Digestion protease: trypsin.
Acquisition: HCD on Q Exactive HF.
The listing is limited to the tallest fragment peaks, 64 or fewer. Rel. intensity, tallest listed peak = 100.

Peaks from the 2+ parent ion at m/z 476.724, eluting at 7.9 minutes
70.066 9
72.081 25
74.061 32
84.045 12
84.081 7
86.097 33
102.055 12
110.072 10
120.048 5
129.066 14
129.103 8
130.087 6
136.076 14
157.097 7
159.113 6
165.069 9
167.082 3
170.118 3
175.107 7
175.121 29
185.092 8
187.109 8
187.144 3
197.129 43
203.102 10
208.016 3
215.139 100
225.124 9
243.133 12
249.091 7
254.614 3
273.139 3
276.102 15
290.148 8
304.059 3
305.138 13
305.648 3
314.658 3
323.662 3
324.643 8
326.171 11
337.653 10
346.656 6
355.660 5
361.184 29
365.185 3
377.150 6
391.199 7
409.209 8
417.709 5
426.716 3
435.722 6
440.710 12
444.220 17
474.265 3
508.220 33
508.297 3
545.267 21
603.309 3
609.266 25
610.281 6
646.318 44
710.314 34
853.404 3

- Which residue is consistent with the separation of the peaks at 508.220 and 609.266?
  The gap comes to 101.046. The residue that fits is threonine (T), residue mass 101.048.

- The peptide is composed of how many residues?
  It has 8 residues.

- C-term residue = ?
  Arginine (R).

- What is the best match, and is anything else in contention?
  1) EITTM(ox)ADR (99%)

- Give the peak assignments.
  {"215.139": "a(2)+", "646.318": "y(6)-CH4SO+", "710.314": "y(6)+", "508.220": "y(4)+", "86.097": "imm L/I", "74.061": "imm T", "175.121": "y(1)+", "361.184": "y(3)+", "609.266": "y(5)+", "545.267": "y(5)-CH4SO+", "444.220": "y(4)-CH4SO+", "305.138": "y(5)++", "243.133": "b(2)+", "102.055": "a(1)+", "84.045": "imm E-H2O", "326.171": "b(3)-H2O+", "203.102": "internal TT", "225.124": "b(2)-H2O+", "185.092": "internal TT-H2O", "290.148": "y(2)+", "249.091": "internal TM(ox)", "175.107": "internal TT-CO", "346.656": "y(6)-H2O++", "355.660": "y(6)++", "323.662": "y(6)-CH4SO++", "273.139": "y(5)-CH4SO++", "254.614": "y(4)++"}